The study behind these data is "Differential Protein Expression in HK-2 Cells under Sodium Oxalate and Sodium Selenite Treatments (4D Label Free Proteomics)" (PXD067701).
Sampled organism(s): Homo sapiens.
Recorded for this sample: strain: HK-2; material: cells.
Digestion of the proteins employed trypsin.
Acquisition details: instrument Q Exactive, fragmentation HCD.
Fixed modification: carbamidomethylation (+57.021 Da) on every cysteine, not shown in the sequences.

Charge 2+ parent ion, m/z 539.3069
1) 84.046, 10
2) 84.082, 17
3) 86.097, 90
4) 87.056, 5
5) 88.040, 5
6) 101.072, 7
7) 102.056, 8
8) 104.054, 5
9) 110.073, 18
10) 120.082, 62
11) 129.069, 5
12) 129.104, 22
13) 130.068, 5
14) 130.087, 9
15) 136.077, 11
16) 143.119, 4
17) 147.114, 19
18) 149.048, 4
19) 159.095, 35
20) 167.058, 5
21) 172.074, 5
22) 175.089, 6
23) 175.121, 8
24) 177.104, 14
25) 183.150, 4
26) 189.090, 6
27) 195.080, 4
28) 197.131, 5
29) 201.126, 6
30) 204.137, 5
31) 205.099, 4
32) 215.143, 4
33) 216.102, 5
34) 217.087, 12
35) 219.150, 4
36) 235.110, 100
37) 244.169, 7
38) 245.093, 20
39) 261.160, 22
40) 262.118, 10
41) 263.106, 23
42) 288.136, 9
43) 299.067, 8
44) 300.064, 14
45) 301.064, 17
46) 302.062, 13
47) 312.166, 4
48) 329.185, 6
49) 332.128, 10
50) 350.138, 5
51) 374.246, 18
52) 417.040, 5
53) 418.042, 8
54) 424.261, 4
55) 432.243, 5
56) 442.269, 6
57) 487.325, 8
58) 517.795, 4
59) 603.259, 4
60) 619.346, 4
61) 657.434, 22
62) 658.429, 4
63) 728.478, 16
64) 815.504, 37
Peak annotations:
147.114	y1 +K
204.137	y2 +G
261.160	y3 +G
374.246	y4 +I
487.325	y5 +I
244.169	y5^2
657.434	y7 +GL
728.478	y8 +A
815.504	y9 +S
263.106	b2 +DF
350.138	b3 +S
129.104	y1-H2O
130.087	y1-NH3
245.093	b2-H2O
332.128	b3-H2O
88.040	a1
235.110	a2
101.072	int AG-CO
129.069	int AG
216.102	int SAG
329.185	int SAGL
84.082	imm K-NH3
86.097	imm L/I
120.082	imm F
Shortlist: {"DFSAGLIIGGK": 0.99}
Modifications: none; Calculated monoisotopic mass: 1076.5866 Da; Precursor mass error: +11.7 ppm; Matched intensity: 64%; Backbone bonds with an ion: 8 of 10; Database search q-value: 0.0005; From protein: Probable ATP-dependent RNA helicase DDX10 (DDX10, Q13206); Peptide ends: one end was not made by the enzyme